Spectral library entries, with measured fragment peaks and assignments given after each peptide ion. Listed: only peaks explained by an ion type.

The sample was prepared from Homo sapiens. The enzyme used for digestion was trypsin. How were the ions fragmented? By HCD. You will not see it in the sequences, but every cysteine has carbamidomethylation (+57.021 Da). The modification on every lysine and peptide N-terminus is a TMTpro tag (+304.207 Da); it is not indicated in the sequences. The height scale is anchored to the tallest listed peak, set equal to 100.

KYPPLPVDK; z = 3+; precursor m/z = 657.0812
305.215 21 tag ion
308.196 8 int PPL
369.262 28 b1 2+
381.738 9 y4 2+
450.793 72 b2 2+
451.325 37 y1
499.320 23 b3 2+
535.331 13 y7 2+
566.346 35 y2
604.388 27 b5 2+
619.342 10 int PPLPVD
665.414 15 y3
737.517 27 b1
744.455 8 y4-H2O
762.467 100 y4
872.585 10 a2
875.552 10 y5
900.578 25 b2
972.603 14 y6
1069.656 40 y7
1179.772 5 a5
1207.774 7 b5
Estimated confidence: firm, 99%

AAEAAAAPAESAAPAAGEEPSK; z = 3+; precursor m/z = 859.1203
141.102 20 int AP-CO
169.097 41 int AP
240.134 20 int AAP
258.108 4 int AGE
297.155 5 int PAAG
298.139 39 int PAE
305.216 8 tag ion
318.207 7 y3 2+
369.176 4 int APAE
376.253 14 b1
385.171 11 int PAES
426.197 9 int PAAGE
447.290 6 b2
451.321 14 y1
456.208 7 int PAESA
527.245 10 int PAESAA
538.353 8 y2
555.238 9 int PAAGEE
576.331 16 b3
595.322 10 y9 2+
635.405 100 y3
647.369 29 b4
718.405 42 b5
746.437 9 y4-H2O
764.447 17 y4
789.442 77 b6
893.490 7 y5
950.511 26 y6
1021.547 13 y7
1028.575 4 b9
1092.584 4 y8
1171.624 3 y9-H2O
1189.635 38 y9
1260.668 5 y10
1386.730 5 b13
Estimated confidence: firm, 99%